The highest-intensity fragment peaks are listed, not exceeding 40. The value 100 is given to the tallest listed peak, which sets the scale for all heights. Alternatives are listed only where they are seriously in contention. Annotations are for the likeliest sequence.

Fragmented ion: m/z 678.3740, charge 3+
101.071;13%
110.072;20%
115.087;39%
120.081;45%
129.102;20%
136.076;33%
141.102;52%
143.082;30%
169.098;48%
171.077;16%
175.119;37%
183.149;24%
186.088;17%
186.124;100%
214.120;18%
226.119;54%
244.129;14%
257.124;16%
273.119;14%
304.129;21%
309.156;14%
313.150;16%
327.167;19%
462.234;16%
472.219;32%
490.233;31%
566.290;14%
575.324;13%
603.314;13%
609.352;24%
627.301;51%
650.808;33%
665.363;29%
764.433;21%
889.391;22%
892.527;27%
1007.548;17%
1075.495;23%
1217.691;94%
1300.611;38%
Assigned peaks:
ion	m/z
y1 +R	175.12
y4 +EVY	566.29
y5 +V	665.36
y6 +V	764.43
y7 +K	892.53
y8 +D	1007.55
y10 +PL	1217.69
y10++	609.35
b2 +NV	214.12
a2	186.12
int. PAG	226.12
int. PAGT	327.17
int. PAGTY	490.23
int. PAGTYI	603.31
Y immonium	136.08
Peptide call: NVPAGTYIPLDKVVEVYR
Confidence: 0.90
Calculated mass: 2032.0993 Da; Precursor mass error: +0.4 ppm; Cleavages seen: 8 of 17; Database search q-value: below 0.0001; Protein's organism: Neurospora crassa; Observed mass: 2032.100 Da; Residues the ladder does not order: N1-V2, P3-I8, P9-L10, E15-Y17

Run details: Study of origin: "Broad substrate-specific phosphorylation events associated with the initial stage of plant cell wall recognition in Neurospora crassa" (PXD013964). Sample: Neurospora crassa. Sample conditions: strain: FGSC 2489; genotype: wild type; medium: Vogel's salts, pre-grown on 2% sucrose; treatment: D-galacturonic acid + L-rhamnose; dose: 1 mM each; time: 2 minute. The proteins underwent trypsin digestion. Instrument = Q Exactive.